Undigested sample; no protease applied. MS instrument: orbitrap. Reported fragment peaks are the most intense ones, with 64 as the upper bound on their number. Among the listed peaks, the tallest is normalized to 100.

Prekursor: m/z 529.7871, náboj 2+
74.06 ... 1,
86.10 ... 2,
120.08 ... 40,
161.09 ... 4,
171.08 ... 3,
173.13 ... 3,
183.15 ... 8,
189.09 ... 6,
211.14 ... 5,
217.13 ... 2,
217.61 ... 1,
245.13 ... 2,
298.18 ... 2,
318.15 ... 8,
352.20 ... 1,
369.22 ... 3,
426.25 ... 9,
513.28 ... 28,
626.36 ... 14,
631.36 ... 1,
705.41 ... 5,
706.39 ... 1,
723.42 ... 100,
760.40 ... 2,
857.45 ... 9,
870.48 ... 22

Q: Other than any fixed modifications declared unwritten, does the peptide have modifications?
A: No, none.

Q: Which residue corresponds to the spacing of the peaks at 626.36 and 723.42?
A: With a residue mass of 97.05, proline (P) matches the gap of 97.06.

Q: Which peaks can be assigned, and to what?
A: 369.22 is y3, 426.25 is y4, 513.28 is y5, 626.36 is y6, 723.42 is y7, 870.48 is y8, 189.09 is b2, 352.20 is y3-NH3, 705.41 is y7-H2O, 706.39 is y7-NH3, 171.08 is b2-H2O, 318.15 is b3-H2O, 74.06 is a1, 161.09 is a2, 183.15 is int(PL-CO), 211.14 is int(PL), 217.13 is int(FP-CO), 245.13 is int(FP), 298.18 is int(PLS), 86.10 is Imm-L/I, 120.08 is Imm-F

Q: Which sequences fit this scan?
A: TSFPLSGPPR
Confidence: 99%

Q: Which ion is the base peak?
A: mz=723.42; ion=y7; description=the last 7 residues (PLSGPPR), charge 1+

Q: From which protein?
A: Run domain Beclin-1-interacting and cysteine-rich domain-containing protein (RUBCN, Q92622), residues 247 to 256.